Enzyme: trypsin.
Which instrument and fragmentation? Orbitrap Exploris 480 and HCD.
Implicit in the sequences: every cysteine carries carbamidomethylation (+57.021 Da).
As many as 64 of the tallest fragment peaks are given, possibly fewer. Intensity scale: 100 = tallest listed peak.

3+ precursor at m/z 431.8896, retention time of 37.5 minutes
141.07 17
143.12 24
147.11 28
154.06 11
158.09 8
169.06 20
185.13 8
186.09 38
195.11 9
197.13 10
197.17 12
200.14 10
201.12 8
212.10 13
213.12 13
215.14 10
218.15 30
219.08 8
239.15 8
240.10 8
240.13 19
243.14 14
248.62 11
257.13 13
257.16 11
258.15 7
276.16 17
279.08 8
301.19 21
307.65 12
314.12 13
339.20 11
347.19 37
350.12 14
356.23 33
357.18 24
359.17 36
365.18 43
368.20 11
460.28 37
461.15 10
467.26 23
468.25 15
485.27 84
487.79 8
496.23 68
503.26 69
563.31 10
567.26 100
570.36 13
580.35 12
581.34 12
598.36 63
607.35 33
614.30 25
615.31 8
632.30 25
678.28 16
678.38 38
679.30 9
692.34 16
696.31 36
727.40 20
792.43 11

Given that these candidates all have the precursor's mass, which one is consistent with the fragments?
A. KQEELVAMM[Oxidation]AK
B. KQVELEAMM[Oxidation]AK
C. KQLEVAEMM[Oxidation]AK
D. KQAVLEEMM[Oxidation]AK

Pick B, KQVELEAMM[Oxidation]AK.

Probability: 98%
Labelled peaks: y1+ (147.11), y2-H2O+ (200.14), y2-NH3+ (201.12), y2+ (218.15), internal M[Oxidation]A (219.08), b2-H2O+ (239.15), y4-NH3++ (240.10), b2-NH3+ (240.13), b4++ (243.14), y4++ (248.62), b2+ (257.16), internal MM[Oxidation] (279.08), y3-CH4SO+ (301.19), b3-NH3+ (339.20), internal AMM[Oxidation] (350.12), b3+ (356.23), internal QVE (357.18), y3+ (365.18), b4-H2O+ (467.26), b4+ (485.27), y4+ (496.23), y5-CH4SO+ (503.26), y5+ (567.26), a5+ (570.36), b5-H2O+ (580.35), b5+ (598.36), y6-CH4SO+ (632.30), y6+ (696.31), b6+ (727.40)